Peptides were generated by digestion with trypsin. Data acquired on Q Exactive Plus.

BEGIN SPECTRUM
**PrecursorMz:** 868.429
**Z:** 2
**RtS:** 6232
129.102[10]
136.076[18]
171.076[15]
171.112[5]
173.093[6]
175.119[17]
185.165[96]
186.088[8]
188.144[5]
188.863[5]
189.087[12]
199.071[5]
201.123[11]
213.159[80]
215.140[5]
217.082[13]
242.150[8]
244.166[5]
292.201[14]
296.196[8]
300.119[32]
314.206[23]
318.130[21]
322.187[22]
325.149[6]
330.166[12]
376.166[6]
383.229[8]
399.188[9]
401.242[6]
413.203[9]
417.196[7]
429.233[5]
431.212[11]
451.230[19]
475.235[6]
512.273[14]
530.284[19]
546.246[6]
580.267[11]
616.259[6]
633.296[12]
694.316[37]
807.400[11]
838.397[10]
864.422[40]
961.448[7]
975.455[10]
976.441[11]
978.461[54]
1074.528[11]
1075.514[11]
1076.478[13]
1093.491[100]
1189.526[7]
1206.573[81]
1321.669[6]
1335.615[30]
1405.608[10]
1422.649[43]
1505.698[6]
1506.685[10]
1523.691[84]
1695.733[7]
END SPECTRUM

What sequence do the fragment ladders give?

With m/z 868.429 and charge 2+, the precursor has a neutral mass of 1734.843 Da.

y series | from C-terminus | start H2O + H+ (19.018):
y1 175.119: +156.101 = R
y2 322.187: +147.068 = F
y3 451.230: +129.043 = E
y4 580.267: +129.037 = E
y5 694.316: +114.049 = N
y6 807.400: +113.084 = L/I
y7 864.422: +57.022 = G
y8 978.461: +114.039 = N
y9 1093.491: +115.030 = D
y10 1206.573: +113.082 = L/I
y11 1335.615: +129.042 = E
y12 1422.649: +87.034 = S
y13 1523.691: +101.042 = T
What remains between the final y ion and the whole peptide (MH+)? 212.16 = a gap consistent with L/I + V

b ions in order from the N-terminus, measured from a proton (1.007):
b2 213.159: +212.152 = a gap consistent with L/I + V
b3 314.206: +101.047 = T
b4 401.242: +87.036 = S
b5 530.284: +129.042 = E

Sequence with mass gaps: [212.152 Da]TSELDNGLNEEFR. Each L may be isoleucine.

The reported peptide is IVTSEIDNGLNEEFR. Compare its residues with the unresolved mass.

IV accounts for the 212.152 gap (calc. 212.152).
The whole peptide comes to 1734.842 Da, against 1734.843 measured.

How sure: 99%
Ions assigned:
171.08 → int TS-H2O
171.11 → int GL
175.12 → y1
185.17 → a2
189.09 → int TS
199.07 → int SE-H2O
201.12 → int VT
213.16 → b2
217.08 → int SE
296.20 → b3-H2O
300.12 → int TSE-H2O
314.21 → b3
318.13 → int TSE
322.19 → y2
330.17 → int SEI
383.23 → b4-H2O
401.24 → b4
417.20 → int VTSE
431.21 → int TSEI
451.23 → y3
512.27 → b5-H2O
530.28 → b5
580.27 → y4
694.32 → y5
807.40 → y6
864.42 → y7
978.46 → y8
1093.49 → y9
1206.57 → y10
1335.62 → y11
1422.65 → y12
1505.70 → y13-H2O
1523.69 → y13